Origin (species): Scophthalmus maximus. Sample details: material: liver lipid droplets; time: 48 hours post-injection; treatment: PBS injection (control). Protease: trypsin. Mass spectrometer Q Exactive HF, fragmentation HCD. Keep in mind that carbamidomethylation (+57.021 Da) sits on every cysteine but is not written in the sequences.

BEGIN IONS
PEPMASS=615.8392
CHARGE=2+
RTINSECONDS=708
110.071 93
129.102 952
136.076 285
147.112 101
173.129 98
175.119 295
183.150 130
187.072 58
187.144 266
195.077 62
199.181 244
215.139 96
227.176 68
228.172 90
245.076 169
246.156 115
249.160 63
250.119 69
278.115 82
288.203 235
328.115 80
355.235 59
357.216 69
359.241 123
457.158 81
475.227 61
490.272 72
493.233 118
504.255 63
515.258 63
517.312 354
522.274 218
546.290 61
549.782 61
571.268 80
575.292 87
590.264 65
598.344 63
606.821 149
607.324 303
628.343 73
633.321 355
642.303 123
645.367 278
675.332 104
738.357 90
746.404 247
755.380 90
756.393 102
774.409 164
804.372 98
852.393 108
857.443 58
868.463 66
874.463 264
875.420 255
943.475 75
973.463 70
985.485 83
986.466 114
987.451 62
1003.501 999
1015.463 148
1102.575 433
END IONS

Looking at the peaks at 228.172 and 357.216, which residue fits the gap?
For a gap of 129.044, the match is glutamate (E), with residue mass 129.043.

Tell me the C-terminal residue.
Arginine, i.e. R.

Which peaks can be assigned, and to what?
175.119 is y1 +R | 288.203 is y2 +L | 546.290 is y4 +EE | 633.321 is y5 +S | 746.404 is y6 +I | 874.463 is y7 +Q | 1003.501 is y8 +E | 1102.575 is y9 +V | 228.172 is b2 +KV | 357.216 is b3 +E | 943.475 is b8 | 857.443 is y7-NH3 | 985.485 is y8-H2O | 607.324 is precursor-NH3²⁺

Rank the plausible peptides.
#1 KVEQISEELR 99%